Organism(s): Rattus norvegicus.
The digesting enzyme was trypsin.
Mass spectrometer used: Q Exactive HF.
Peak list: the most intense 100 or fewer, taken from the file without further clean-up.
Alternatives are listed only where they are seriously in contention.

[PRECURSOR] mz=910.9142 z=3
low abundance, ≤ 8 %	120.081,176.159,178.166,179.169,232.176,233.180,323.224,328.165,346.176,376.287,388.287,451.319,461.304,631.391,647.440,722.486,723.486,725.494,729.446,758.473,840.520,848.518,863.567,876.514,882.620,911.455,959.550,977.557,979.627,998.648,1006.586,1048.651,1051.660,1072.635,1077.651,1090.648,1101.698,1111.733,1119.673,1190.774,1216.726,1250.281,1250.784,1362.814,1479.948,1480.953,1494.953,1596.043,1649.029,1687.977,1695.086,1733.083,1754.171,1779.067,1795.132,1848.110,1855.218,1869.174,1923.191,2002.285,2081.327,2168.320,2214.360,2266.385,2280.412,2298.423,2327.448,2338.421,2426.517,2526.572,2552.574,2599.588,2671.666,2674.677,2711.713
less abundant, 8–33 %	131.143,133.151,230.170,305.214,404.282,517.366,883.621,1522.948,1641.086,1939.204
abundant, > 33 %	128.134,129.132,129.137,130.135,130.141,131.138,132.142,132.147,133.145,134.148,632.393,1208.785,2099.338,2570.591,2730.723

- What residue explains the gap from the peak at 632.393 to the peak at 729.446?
  Gap 97.053: proline (P), residue mass 97.053.

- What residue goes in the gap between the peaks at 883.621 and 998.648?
  Taking the difference yields 115.027, in agreement with aspartate (D), residue mass 115.027.

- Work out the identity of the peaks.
  - 451.319: y1 +K[TMTpro]
- 883.621: y2 +K[TMTpro]
- 998.648: y3 +D
- 1111.733: y4 +L
- 1208.785: y5 +P
- 1641.086: y6 +K[TMTpro]
- 1754.171: y7 +I
- 1855.218: y8 +T
- 2002.285: y9 +F
- 2099.338: y10 +P
- 2214.360: y11 +D
- 2327.448: y12 +L
- 404.282: b1 +[TMTpro]-V
- 517.366: b2 +L
- 632.393: b3 +D
- 729.446: b4 +P
- 876.514: b5 +F
- 977.557: b6 +T
- 1090.648: b7 +I
- 1522.948: b8 +K[TMTpro]
- 1733.083: b10 +PL
- 1848.110: b11 +D
- 2280.412: b12 +K[TMTpro]
- 1190.774: y5-H2O
- 2081.327: y10-H2O
- 959.550: b6-H2O
- 1072.635: b7-H2O
- 376.287: a1
- 848.518: a5
- 1494.953: a8
- 2730.723: precursor
- 328.165: PFT-H2O internal
- 346.176: PFT internal
- 647.440: TIK[TMTpro] internal
- 758.473: K[TMTpro]PLD internal
- 120.081: immonium F
- 305.214: cleaved tag
- 128.134: reporter
- 129.132: reporter
- 129.137: reporter
- 130.135: reporter
- 130.141: reporter
- 131.138: reporter
- 131.143: reporter
- 132.142: reporter
- 132.147: reporter
- 133.145: reporter
- 133.151: reporter
- 134.148: reporter

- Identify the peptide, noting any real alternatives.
  * [TMTpro]-VLDPFTIK[TMTpro]PLDK[TMTpro]K[TMTpro], probability 99%

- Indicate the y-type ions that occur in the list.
  y1, y2, y3, y4, y5, y6, y7, y8, y9, y10, y11 and y12.

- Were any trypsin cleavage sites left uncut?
  Cleavage was missed after K12, for a total of 1.

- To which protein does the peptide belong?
  Transketolase (Tkt, P50137), residues 531 to 543.

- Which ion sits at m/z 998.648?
  The peak at m/z 998.648 is y3: the last 3 residues (DKK), charge 1+.